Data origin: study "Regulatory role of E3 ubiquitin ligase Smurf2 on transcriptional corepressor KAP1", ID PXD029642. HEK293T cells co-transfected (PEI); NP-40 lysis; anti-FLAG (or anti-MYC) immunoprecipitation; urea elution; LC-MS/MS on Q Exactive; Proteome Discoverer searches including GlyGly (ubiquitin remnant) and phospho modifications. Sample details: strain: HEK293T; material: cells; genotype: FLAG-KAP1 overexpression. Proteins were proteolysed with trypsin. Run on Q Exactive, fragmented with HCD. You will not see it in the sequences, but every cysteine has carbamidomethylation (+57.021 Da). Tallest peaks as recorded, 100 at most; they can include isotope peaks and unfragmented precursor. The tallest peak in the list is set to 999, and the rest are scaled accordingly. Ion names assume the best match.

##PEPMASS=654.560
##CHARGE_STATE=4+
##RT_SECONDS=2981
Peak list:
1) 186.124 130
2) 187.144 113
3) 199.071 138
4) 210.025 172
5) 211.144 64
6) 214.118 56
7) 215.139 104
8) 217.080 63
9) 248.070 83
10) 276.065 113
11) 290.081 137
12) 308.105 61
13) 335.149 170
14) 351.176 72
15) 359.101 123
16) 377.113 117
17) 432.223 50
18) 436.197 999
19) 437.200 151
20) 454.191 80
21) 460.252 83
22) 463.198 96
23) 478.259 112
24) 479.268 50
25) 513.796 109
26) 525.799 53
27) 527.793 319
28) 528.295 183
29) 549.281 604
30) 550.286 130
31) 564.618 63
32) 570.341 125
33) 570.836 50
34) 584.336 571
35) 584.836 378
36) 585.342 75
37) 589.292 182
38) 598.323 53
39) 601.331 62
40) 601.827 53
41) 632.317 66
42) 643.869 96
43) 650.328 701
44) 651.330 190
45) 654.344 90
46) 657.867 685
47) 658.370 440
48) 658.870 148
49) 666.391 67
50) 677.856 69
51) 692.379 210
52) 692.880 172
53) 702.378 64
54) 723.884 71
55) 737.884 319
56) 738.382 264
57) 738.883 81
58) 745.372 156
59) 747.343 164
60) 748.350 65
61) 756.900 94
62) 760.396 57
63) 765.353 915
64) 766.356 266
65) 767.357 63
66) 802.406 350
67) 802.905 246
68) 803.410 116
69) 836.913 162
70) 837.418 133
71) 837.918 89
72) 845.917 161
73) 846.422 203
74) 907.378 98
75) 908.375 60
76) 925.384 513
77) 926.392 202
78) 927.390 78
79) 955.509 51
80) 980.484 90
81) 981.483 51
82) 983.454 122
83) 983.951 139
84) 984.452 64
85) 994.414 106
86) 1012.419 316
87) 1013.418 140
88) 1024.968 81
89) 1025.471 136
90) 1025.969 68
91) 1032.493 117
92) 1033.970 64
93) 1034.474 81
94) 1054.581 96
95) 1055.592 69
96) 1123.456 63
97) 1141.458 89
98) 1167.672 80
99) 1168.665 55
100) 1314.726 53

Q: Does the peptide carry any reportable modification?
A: No, nothing to report.

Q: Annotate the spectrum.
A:
- a2, 186.124
- internal TL-28, 187.144
- internal ES-18, 199.071
- internal PL, 211.144
- b2, 214.118
- internal TL, 215.139
- internal ES, 217.080
- internal SC, 248.070
- internal CD, 276.065
- internal CE, 290.081
- internal FC, 308.105
- y2, 335.149
- b3, 351.176
- internal CES-18, 359.101
- internal CES, 377.113
- y3, 436.197
- y3 13C, 437.200
- y7-18^2+, 454.191
- y7^2+, 463.198
- b8^2+, 478.259
- b9^2+, 527.793
- b9^2+ 13C, 528.295
- y4, 549.281
- y4 13C, 550.286
- b10^2+, 584.336
- b10^2+ 13C, 584.836
- b10^2+ 13C2, 585.342
- b5-18, 598.323
- y5-18, 632.317
- y5, 650.328
- y5 13C, 651.330
- b11^2+, 657.867
- b11^2+ 13C, 658.370
- b11^2+ 13C2, 658.870
- b12^2+, 737.884
- b12^2+ 13C, 738.382
- b12^2+ 13C2, 738.883
- b6, 745.372
- y6-18, 747.343
- y6-18 13C, 748.350
- y6, 765.353
- y6 13C, 766.356
- y6 13C2, 767.357
- b13^2+, 802.406
- b13^2+ 13C, 802.905
- b13^2+ 13C2, 803.410
- b14-18^2+, 836.913
- b14-18^2+ 13C, 837.418
- b14-18^2+ 13C2, 837.918
- b14^2+, 845.917
- b14^2+ 13C, 846.422
- y7-18, 907.378
- y7-18 13C, 908.375
- y7, 925.384
- y7 13C, 926.392
- y7 13C2, 927.390
- b8, 955.509
- b16^2+, 983.454
- b16^2+ 13C, 983.951
- b16^2+ 13C2, 984.452
- y8-18, 994.414
- y8, 1012.419
- y8 13C, 1013.418
- b17-18^2+, 1024.968
- b17-17^2+, 1025.471
- b17-17^2+ 13C, 1025.969
- b17^2+, 1033.970
- b17^2+ 13C, 1034.474
- b9, 1054.581
- b9 13C, 1055.592
- y9-18, 1123.456
- y9, 1141.458
- b10, 1167.672
- b11, 1314.726

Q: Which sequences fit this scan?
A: NVHKHEPLVLFCESCDTLTCR
Conf.: very strong, 99%
Alternative assignments: nothing close

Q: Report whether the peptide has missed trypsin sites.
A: The enzyme failed to cut after K4, giving a count of 1.

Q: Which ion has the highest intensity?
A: m/z 436.197 is labelled y3, which refers to the last 3 residues (TCR), charge 1+.

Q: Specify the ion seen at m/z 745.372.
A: Ion: b6. m/z: 745.372. Corresponds to the first 6 residues (NVHKHE), charge 1+.

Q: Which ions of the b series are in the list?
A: b2, b3, b6, b8, b9, b10, b11, b12, b13, b14, b16 and b17.